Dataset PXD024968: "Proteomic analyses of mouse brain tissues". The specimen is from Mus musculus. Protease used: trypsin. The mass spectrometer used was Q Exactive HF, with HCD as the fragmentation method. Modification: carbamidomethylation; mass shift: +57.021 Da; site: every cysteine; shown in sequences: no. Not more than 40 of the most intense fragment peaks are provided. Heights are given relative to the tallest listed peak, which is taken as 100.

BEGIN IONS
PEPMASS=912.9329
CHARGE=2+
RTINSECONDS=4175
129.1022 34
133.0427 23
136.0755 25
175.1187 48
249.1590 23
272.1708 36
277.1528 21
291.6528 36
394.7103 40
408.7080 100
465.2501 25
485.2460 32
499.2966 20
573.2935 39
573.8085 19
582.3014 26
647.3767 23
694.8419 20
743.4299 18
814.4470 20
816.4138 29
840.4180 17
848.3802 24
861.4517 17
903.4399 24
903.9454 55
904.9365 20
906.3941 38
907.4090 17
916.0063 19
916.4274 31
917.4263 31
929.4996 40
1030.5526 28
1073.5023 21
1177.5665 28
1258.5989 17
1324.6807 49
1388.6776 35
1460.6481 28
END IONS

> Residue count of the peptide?
Its length is 14 residues.

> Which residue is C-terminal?
Arginine (R).

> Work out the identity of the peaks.
175.12 = y1, 272.17 = y2, 499.30 = y4, 743.43 = y6, 929.50 = y7, 465.25 = y7++, 1030.55 = y8, 1177.57 = y9, 1388.68 = y11, 694.84 = y11++, 277.15 = b2, 1324.68 = y11-CH4SO, 249.16 = a2, 133.04 = imm. C(cam), 136.08 = imm. Y

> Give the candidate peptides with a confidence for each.
IYCPNM(+15.99)TWMIQVPR
Match confidence: 0.99
Runners-up: none close
Likely co-fragmented peptide: RQEAPPHIFSISDNAYQFMLTDR (3+, m/z 912.78): 485.25 = b4, 582.30 = b5, 816.41 = b7, 1073.50 = y8, 1460.65 = y12